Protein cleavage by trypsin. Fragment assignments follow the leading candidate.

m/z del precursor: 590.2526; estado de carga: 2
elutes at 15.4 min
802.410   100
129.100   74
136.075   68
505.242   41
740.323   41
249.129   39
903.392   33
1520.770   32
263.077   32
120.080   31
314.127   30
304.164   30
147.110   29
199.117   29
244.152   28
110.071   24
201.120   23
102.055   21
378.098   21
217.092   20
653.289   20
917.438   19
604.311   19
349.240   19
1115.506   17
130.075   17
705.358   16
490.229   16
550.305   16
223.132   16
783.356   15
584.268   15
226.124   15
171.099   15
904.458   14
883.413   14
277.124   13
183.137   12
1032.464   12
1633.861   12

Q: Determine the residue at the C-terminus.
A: Lysine (K).

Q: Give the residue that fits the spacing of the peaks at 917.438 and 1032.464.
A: Gap: 115.026 | Match: aspartate (D) | Residue mass: 115.027

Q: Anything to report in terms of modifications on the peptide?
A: Yes. Modification list: oxidation on M1.

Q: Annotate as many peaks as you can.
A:
* 505.242 = y4
* 604.311 = y5 +V
* 705.358 = y6 +T
* 802.410 = y7 +P
* 917.438 = y8 +D
* 1032.464 = y9 +D
* 378.098 = b3 +M[Oxidation]DD

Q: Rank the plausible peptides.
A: M[Oxidation]DDPTVGWDK
Match probability: 99%

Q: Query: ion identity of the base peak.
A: m/z 802.410 corresponds to y7, i.e. the last 7 residues (PTVGWDK), charge 1+.

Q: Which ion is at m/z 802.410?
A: m/z 802.410 is assigned as y7, that is, the last 7 residues (PTVGWDK), charge 1+.